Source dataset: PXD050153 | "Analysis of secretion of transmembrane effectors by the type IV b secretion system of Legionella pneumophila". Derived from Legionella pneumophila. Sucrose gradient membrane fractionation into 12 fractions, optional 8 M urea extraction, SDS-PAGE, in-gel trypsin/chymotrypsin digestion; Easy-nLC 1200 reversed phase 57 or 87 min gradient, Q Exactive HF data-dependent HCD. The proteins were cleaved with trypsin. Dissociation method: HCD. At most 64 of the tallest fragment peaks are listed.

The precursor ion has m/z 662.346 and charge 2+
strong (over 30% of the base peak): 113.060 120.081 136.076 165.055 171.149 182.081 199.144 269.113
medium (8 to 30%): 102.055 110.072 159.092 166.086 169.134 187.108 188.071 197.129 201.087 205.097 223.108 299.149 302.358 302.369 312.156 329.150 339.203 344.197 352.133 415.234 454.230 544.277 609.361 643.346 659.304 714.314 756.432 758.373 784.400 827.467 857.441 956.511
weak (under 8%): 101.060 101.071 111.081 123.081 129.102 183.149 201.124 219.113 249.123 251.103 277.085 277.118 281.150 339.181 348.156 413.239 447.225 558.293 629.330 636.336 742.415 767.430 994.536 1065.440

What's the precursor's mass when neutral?
1322.677 Da [(m/z − 1.00728) × 2].

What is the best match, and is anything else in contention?
* VVVDPVFAEVSY: 99%

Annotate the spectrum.
102.055 = immonium E | 120.081 = immonium F | 136.076 = immonium Y | 169.134 = int(PV-CO) | 171.149 = a(2) | 182.081 = y(1) | 187.108 = int(VS) | 197.129 = int(PV) | 199.144 = b(2) | 201.087 = int(AE) | 219.113 = int(FA) | 251.103 = y(2)-H2O | 269.113 = y(2) | 312.156 = int(VDP) | 344.197 = int(PVF) | 348.156 = int(FAE) | 413.239 = b(4) | 415.234 = int(PVFA) | 447.225 = int(VFAE) | 544.277 = int(PVFAE) | 609.361 = b(6) | 643.346 = int(PVFAEV) | 756.432 = b(7) | 827.467 = b(8) | 956.511 = b(9)

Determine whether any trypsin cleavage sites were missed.
It has none.

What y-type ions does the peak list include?
y1 and y2.

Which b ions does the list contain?
b2, b4, b6, b7, b8 and b9.